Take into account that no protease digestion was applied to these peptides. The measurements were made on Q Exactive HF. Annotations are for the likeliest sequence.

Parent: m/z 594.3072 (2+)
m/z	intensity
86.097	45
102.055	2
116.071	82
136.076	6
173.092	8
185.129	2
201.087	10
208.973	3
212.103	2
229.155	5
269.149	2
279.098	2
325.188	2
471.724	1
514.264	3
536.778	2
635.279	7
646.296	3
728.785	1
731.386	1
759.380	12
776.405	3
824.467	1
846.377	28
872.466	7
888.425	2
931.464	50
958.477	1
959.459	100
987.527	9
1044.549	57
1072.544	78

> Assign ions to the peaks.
{"immonium L/I": 86.097, "immonium E": 102.055, "y1": 116.071, "immonium Y": 136.076, "a2": 173.092, "b2": 201.087, "internal PN": 212.103, "y2": 229.155, "internal YD": 279.098, "internal PNL": 325.188, "b8-NH3^2+": 471.724, "b9^2+": 536.778, "b5": 635.279, "y7": 824.467, "b7": 846.377, "a8": 931.464, "b8": 959.459, "y8": 987.527, "a9": 1044.549, "b9": 1072.544}

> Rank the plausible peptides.
AEYDRPNLLP
Posterior probability: 99%

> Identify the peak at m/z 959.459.
m/z 959.459 is assigned as b8, that is, the first 8 residues (AEYDRPNL), charge 1+.

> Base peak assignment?
That peak, m/z 959.459, is b8: the first 8 residues (AEYDRPNL), charge 1+.

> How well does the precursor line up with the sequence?
We calculate m/z 594.3064, so the error is +1.4 ppm.